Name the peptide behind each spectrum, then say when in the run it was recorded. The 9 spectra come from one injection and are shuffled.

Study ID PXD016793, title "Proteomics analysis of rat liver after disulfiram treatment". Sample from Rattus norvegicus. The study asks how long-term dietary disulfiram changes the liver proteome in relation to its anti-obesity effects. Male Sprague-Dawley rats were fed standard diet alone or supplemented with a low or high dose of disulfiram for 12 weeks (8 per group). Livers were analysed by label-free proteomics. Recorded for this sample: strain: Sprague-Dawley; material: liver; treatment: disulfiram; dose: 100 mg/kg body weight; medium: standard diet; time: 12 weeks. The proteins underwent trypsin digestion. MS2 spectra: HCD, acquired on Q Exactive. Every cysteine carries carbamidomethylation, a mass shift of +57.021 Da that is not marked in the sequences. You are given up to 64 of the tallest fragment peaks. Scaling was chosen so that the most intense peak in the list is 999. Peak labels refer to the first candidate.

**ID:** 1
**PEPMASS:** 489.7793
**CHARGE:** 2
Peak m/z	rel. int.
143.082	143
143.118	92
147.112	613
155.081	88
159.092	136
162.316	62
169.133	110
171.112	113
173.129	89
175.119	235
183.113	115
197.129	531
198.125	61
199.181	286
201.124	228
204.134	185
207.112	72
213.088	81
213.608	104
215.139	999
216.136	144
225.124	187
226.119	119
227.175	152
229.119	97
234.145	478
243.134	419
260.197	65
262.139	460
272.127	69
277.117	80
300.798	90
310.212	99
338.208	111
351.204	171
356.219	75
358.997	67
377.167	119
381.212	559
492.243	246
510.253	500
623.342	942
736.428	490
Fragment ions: {"y1": 147.112, "y2": 234.145, "y3": 381.212, "y4": 510.253, "y5": 623.342, "y6": 736.428, "b2": 243.134, "b3": 356.219, "y2-H2O": 216.136, "y4-H2O": 492.243, "b2-H2O": 225.124, "b3-H2O": 338.208, "a2": 215.139, "LI-CO internal": 199.181, "LI internal": 227.175, "EF internal": 277.117}
Candidate sequences:
1. ELILEFSK (confidence 0.99)
Retention time: 99.9 min

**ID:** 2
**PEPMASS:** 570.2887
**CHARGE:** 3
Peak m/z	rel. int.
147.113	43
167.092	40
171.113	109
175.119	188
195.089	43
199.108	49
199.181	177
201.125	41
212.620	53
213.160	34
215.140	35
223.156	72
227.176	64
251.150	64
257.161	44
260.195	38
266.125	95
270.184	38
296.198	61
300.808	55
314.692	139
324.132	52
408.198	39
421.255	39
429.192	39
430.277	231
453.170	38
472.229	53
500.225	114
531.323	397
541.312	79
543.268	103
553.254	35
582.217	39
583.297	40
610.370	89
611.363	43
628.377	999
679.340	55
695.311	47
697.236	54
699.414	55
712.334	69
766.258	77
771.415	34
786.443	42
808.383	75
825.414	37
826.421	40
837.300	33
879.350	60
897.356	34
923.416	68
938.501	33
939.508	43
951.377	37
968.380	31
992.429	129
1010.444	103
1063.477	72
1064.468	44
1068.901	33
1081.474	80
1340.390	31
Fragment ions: {"y1": 175.119, "y4": 430.277, "y5": 531.323, "y6": 628.377, "y6^2": 314.692, "y7": 699.414, "y8": 786.443, "b2": 227.176, "b4": 421.255, "b6": 679.340, "b7": 808.383, "b8": 923.416, "b9": 1010.444, "b10": 1081.474, "y2-NH3": 257.161, "y6-H2O": 610.370, "b9-H2O": 992.429, "b10-H2O": 1063.477, "a2": 199.181, "GH-CO internal": 167.092, "IG internal": 171.113, "GH internal": 195.089, "PT internal": 199.108, "GHE internal": 324.132, "GHEE internal": 453.170}
Candidate sequences:
1. LIGHEEEDSAPTGVVR (confidence 0.99)
Retention time: 58.9 min

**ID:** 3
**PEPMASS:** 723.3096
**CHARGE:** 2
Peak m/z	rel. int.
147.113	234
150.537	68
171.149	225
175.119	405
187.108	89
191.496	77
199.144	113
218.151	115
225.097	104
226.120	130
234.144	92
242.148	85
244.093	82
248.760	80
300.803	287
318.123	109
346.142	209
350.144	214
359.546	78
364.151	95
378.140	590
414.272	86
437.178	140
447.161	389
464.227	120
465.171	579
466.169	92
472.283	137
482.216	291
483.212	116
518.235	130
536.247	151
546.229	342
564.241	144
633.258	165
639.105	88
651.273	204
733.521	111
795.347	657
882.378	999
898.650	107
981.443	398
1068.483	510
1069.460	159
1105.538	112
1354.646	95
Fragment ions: {"y1": 175.119, "y3": 482.216, "y6": 795.347, "y7": 882.378, "y8": 981.443, "y9": 1068.483, "b3": 378.140, "b4": 465.171, "b5": 564.241, "b6": 651.273, "y2-NH3": 318.123, "b4-H2O": 447.161, "b5-H2O": 546.229, "b6-H2O": 633.258, "a3": 350.144, "a4": 437.178, "a5": 536.247, "SV internal": 187.108, "HS internal": 225.097, "TDF-H2O internal": 346.142, "TDF internal": 364.151}
Candidate sequences:
1. [-17.0265]-QEHSVSPTDFCR (confidence 0.99)
Retention time: 66.8 min

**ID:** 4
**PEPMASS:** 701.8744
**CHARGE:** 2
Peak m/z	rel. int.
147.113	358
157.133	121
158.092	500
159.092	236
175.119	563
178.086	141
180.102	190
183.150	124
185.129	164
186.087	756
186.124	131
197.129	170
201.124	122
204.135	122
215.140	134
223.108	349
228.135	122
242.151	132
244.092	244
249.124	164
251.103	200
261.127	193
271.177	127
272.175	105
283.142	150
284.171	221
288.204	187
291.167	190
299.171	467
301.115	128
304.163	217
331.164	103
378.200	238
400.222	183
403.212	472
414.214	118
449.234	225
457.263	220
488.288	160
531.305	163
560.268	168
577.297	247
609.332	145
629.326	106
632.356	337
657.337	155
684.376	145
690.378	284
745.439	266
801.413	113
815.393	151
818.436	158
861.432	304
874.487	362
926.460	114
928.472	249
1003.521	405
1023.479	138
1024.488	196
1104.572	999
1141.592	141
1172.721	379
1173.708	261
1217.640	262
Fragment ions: {"y1": 175.119, "y3": 403.212, "y4": 531.305, "y5": 632.356, "y6": 745.439, "y7": 874.487, "y8": 1003.521, "y9": 1104.572, "y10": 1217.640, "y10^2": 609.332, "b2": 186.087, "b3": 299.171, "b4": 400.222, "a2": 158.092, "a3": 271.177, "AL-CO internal": 157.133, "AL internal": 185.129, "LT-H2O internal": 197.129, "LT internal": 215.140}
Candidate sequences:
1. NALTEELTKPMR (confidence 0.99)
Likely also present: IM[+15.9949]NVIGEPIDER/2 at m/z 701.36, with b2 261.127, y2 304.163, y5 629.326, y7 815.393, y8 928.472, y10 1141.592
Retention time: 79.4 min

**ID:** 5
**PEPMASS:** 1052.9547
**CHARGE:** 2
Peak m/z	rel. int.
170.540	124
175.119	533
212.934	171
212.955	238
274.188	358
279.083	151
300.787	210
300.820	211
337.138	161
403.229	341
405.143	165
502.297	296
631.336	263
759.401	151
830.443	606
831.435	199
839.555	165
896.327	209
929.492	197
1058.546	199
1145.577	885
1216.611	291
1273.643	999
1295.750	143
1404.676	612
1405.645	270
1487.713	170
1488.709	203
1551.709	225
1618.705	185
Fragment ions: {"y1": 175.119, "y2": 274.188, "y3": 403.229, "y4": 502.297, "y5": 631.336, "y6": 759.401, "y7": 830.443, "y8": 929.492, "y9": 1058.546, "y10": 1145.577, "y11": 1216.611, "y12": 1273.643, "y13": 1404.676, "y14": 1551.709, "y14-CH4SO": 1487.713, "b4-H2O": 405.143, "b9-CH4SO": 896.327, "M[+15.9949]M internal": 279.083, "y14-CH4SO M+1": 1488.709}
Candidate sequences:
1. TSSM[+15.9949]MM[+15.9949]MGASEVAQEVEVR (confidence 0.85)
2. TSSM[+15.9949]M[+15.9949]MMGASEVAQEVEVR (confidence 0.05)
3. TSSMM[+15.9949]M[+15.9949]MGASEVAQEVEVR (confidence 0.05)
The site of the modification is ambiguous.
Retention time: 94.7 min

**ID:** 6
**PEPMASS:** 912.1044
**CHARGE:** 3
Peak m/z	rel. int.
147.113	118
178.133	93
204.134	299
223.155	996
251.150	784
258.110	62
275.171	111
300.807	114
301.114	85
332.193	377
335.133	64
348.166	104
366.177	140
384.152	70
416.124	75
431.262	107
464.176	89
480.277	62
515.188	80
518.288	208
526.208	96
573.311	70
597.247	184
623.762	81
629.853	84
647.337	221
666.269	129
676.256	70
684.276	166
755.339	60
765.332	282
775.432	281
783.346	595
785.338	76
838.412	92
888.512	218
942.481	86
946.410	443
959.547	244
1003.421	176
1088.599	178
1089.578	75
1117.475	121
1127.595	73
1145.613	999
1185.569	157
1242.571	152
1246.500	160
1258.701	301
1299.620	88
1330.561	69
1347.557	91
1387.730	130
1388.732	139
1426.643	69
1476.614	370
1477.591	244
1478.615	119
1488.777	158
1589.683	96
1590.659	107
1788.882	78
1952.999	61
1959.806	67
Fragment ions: {"y1": 147.113, "y2": 204.134, "y3": 275.171, "y4": 332.193, "y5": 431.262, "y6": 518.288, "y7": 647.337, "y8": 775.432, "y9": 888.512, "y10": 959.547, "y10^2": 480.277, "y11": 1088.599, "y12": 1145.613, "y12^2": 573.311, "y13": 1258.701, "y13^2": 629.853, "y14": 1387.730, "y15": 1488.777, "y18": 1788.882, "y24^2": 1242.571, "b2": 251.150, "b3": 366.177, "b4": 526.208, "b5": 597.247, "b6": 684.276, "b7": 783.346, "b8": 946.410, "b9": 1003.421, "b10": 1117.475, "b11": 1246.500, "b11^2": 623.762, "b12": 1347.557, "b13": 1476.614, "b14": 1589.683, "y12-H2O": 1127.595, "b3-H2O": 348.166, "b6-H2O": 666.269, "b7-H2O": 765.332, "a2": 223.155, "GEA internal": 258.110, "GNE internal": 301.114, "YGN internal": 335.133, "YGNE internal": 464.176, "y14 M+1": 1388.732}
Candidate sequences:
1. HIDCASVYGNETEIGEALKESVGAGK (confidence 0.99)
Retention time: 104.9 min

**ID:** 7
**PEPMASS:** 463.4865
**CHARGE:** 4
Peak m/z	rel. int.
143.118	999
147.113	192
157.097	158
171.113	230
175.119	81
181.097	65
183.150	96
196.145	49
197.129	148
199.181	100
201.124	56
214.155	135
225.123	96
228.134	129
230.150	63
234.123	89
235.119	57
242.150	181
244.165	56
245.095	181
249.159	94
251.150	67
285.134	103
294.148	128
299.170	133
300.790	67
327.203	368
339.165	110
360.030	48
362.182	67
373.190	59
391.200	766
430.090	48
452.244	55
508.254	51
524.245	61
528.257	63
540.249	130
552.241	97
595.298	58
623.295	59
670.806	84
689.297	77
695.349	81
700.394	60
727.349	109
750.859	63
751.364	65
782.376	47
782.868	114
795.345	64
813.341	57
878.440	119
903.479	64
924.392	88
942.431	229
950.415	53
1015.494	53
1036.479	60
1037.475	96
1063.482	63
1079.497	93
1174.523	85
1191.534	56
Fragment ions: {"y1": 147.113, "y2": 294.148, "y3": 391.200, "y4": 528.257, "y8": 942.431, "y9": 1079.497, "y9^2": 540.249, "y11^2": 670.806, "y12^2": 727.349, "b2": 157.097, "y2-CH4SO": 230.150, "y3-CH4SO": 327.203, "y3-H2O": 373.190, "y8-CH4SO": 878.440, "y9-CH4SO": 1015.494, "y9-CH4SO^2": 508.254, "y12-CH4SO^2": 695.349, "y13-H2O^2": 782.376, "y13-NH3^2": 782.868, "GLQ internal": 299.170}
Candidate sequences:
1. VGLQINFHGDELHPM[+15.9949]K (confidence 0.99)
Retention time: 87.4 min

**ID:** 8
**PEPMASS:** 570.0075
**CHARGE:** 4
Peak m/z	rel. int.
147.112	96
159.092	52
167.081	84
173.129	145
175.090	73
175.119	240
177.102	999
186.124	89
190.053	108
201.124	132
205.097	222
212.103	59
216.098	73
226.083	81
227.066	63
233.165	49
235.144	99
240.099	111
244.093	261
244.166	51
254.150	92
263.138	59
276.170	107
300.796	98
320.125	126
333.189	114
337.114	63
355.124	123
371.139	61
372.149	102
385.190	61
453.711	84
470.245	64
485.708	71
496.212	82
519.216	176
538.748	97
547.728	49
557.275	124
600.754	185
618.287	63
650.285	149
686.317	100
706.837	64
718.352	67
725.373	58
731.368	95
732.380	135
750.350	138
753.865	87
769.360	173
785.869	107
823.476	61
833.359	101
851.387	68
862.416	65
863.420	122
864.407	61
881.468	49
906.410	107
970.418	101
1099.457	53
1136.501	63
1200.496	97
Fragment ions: {"y1": 175.119, "y2": 276.170, "y3": 333.189, "y4": 470.245, "y5": 557.275, "y6": 686.317, "y7": 833.359, "y8": 970.418, "y8^2": 485.708, "y9": 1099.457, "y10": 1200.496, "y10^2": 600.754, "y11^2": 650.285, "y12^2": 706.837, "y13^2": 750.350, "y14^2": 785.869, "y15^2": 851.387, "b2": 205.097, "b3": 320.125, "y7-CH4SO": 769.360, "y8-CH4SO^2": 453.711, "y13-CH4SO^2": 718.352, "y14-CH4SO^2": 753.865, "y16-H2O^2": 906.410, "a2": 177.102, "SL-CO internal": 173.129, "SL internal": 201.124, "DQ-CO internal": 216.098, "DQ internal": 244.093, "DQQ internal": 372.149}
Candidate sequences:
1. GFDQQMASLVTEHM[+15.9949]ESHGTR (confidence 0.99)
Retention time: 84.1 min

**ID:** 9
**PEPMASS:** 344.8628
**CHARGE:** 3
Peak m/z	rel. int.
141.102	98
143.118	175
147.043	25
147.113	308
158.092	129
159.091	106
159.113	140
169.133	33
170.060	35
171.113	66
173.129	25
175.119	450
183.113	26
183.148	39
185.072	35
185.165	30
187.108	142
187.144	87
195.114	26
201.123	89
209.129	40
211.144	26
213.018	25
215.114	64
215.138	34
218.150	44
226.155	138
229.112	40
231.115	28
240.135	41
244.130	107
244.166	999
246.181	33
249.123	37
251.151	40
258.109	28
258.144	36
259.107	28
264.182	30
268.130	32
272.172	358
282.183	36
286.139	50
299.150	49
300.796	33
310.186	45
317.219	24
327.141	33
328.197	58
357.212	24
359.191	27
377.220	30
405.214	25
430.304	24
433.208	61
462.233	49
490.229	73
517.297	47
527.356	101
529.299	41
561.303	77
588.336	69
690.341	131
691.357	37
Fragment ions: {"y1": 147.113, "y2": 244.166, "y3": 359.191, "y5": 529.299, "b3": 357.212, "b5": 561.303, "y2-H2O": 226.155, "b2-NH3": 211.144, "b4-NH3^2": 244.130, "GID internal": 286.139, "KEF internal": 405.214, "FGID internal": 433.208, "KEFG internal": 462.233}
Candidate sequences:
1. VKEFGIDPK (confidence 0.99)
Retention time: 53.1 min